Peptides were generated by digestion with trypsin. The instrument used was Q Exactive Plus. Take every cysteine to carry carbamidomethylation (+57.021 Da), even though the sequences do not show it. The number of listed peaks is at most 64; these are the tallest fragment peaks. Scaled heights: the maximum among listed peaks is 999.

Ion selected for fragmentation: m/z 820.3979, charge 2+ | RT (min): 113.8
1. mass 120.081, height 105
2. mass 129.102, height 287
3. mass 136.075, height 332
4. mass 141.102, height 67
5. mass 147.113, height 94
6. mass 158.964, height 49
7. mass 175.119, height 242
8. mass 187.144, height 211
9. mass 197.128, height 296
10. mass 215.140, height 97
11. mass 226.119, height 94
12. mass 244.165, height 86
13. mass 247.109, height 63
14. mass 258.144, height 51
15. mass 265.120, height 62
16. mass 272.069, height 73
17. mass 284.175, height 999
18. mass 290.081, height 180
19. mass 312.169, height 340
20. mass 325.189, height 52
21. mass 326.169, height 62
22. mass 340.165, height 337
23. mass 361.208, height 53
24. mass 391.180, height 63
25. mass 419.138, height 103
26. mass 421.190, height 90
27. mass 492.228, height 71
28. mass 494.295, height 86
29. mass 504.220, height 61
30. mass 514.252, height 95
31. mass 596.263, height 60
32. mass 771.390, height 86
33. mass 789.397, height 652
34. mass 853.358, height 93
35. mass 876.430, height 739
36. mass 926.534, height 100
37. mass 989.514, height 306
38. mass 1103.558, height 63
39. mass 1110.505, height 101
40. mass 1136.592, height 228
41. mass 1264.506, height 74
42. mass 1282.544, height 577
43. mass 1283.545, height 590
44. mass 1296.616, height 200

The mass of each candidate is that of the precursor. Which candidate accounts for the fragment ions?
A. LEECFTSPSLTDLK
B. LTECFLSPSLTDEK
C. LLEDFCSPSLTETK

Selected: B, LTECFLSPSLTDEK. Matched fragment ions of the b and y series: 1 for A, 9 for B and 1 for C.

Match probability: 99%
Identified fragments: 876.430 [y8+] | 789.397 [y7+] | 989.514 [y9+] | 197.128 [b2-H2O+] | 129.102 [y1-H2O+] | 1136.592 [y10+] | 187.144 [a2+] | 1296.616 [y11+] | 120.081 [F immonium] | 215.140 [b2+] | 514.252 [int. PSLTD] | 147.113 [y1+] | 421.190 [int. CFL] | 771.390 [y7-H2O+] | 492.228 [y4+] | 391.180 [y3+] | 326.169 [b3-H2O+] | 258.144 [y2-H2O+]